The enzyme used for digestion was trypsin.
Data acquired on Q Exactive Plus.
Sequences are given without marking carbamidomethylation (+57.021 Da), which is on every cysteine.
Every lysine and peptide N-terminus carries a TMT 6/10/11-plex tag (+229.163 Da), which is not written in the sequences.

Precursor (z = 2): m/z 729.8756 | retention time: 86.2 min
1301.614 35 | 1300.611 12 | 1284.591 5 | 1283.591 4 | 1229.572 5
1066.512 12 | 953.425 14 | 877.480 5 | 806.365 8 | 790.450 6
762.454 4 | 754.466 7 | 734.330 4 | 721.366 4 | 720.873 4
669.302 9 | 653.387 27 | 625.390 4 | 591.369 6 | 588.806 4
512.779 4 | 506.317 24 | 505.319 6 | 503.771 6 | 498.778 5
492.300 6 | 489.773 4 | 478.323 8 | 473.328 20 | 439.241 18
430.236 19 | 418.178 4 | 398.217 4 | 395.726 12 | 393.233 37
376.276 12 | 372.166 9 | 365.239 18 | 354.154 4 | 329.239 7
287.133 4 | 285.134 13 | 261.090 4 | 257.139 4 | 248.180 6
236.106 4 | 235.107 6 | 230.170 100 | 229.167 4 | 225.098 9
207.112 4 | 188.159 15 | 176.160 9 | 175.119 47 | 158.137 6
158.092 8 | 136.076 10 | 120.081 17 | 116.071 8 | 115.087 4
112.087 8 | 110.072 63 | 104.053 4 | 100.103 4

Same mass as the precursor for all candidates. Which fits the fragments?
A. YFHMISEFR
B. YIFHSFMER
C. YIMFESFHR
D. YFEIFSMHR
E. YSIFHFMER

B
Matched fragment ions of the b and y series: 3 for A, 13 for B, 5 for C, 3 for D and 6 for E.

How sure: 99%
Annotation:
104.053	Imm-M
110.072	Imm-H
112.087	Imm-R-NH3
120.081	Imm-F
136.076	Imm-Y
158.092	y1-NH3
175.119	y1
207.112	int. SF-CO
225.098	int. HS
230.170	tag ion
235.107	int. SF
257.139	int. FH-CO
261.090	int. ME
285.134	int. FH
287.133	y2-NH3
354.154	int. FHS-H2O
365.239	a1
372.166	int. FHS
393.233	b1
395.726	b4++
398.217	int. IFH
418.178	y3-NH3
430.236	b5-H2O++
439.241	b5++
478.323	a2
503.771	b6-H2O++
506.317	b2
512.779	b6++
625.390	a3
653.387	b3
669.302	y5
720.873	precursor-H2O++
721.366	precursor-NH3++
762.454	a4
790.450	b4
806.365	y6
877.480	b5
953.425	y7
1066.512	y8